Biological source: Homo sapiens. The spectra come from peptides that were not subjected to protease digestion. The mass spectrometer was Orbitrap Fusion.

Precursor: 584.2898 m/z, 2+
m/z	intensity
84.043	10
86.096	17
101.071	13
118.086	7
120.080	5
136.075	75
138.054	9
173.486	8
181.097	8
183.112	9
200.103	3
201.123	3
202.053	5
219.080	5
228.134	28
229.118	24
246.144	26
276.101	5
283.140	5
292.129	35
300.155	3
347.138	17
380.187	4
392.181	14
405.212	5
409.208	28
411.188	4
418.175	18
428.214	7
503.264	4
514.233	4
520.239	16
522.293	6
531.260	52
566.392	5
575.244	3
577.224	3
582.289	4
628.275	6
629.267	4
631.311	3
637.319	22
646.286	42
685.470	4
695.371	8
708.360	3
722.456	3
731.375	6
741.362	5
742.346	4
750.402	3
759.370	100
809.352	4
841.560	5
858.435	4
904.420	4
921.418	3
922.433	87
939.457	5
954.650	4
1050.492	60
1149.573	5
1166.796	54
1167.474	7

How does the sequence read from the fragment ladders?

Precursor: m/z 584.2898; charge: 2+; neutral mass: 1166.565 Da.

Series: y; read from: C-terminus; start: water plus a proton (19.018):
y1 118.086: +99.068 = V
y2 246.144: +128.058 = Q
y3 409.208: +163.064 = Y
y4 522.293: +113.085 = L/I
y5 637.319: +115.026 = D
y6 750.402: +113.083 = L/I
Subtracting the last y ion from MH+: 417.17 = a gap of unknown composition

Start at 1.007 (a proton) and follow the b series from the N-terminus:
b2 219.080: +218.073 = a gap consistent with A + M(+15.99), or M + S
b3 347.138: +128.058 = Q
b4 418.175: +71.037 = A
b5 531.260: +113.085 = L/I
b6 646.286: +115.026 = D
b7 759.370: +113.084 = L/I
b8 922.433: +163.063 = Y
b9 1050.492: +128.059 = Q
Difference between MH+ less water and the last b ion: 99.07 = V

What the steps support is [218.073 Da]QALDLYQV; they leave the rest open. Read L as L or I.

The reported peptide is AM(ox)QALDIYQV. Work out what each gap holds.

218.073 = AM(ox) (calculated 218.073)
The whole peptide comes to 1166.564 Da, against 1166.565 measured.

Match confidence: confident, 99%
Peak identities:
118.086 y1
246.144 y2
409.208 y3
522.293 y4
637.319 y5
750.402 y6
219.080 b2
347.138 b3
418.175 b4
531.260 b5
646.286 b6
759.370 b7
922.433 b8
1050.492 b9
228.134 y2-H2O
229.118 y2-NH3
392.181 y3-NH3
283.140 b3-CH4SO
514.233 b5-NH3
582.289 b6-CH4SO
628.275 b6-H2O
695.371 b7-CH4SO
741.362 b7-H2O
742.346 b7-NH3
858.435 b8-CH4SO
904.420 b8-H2O
503.264 a5
731.375 a7
200.103 int QA
276.101 int M(ox)Q
292.129 int YQ
300.155 int ALD
405.212 int IYQ
428.214 int QALD
520.239 int DIYQ
84.043 Imm-Q-NH3
86.096 Imm-L/I
101.071 Imm-Q
136.075 Imm-Y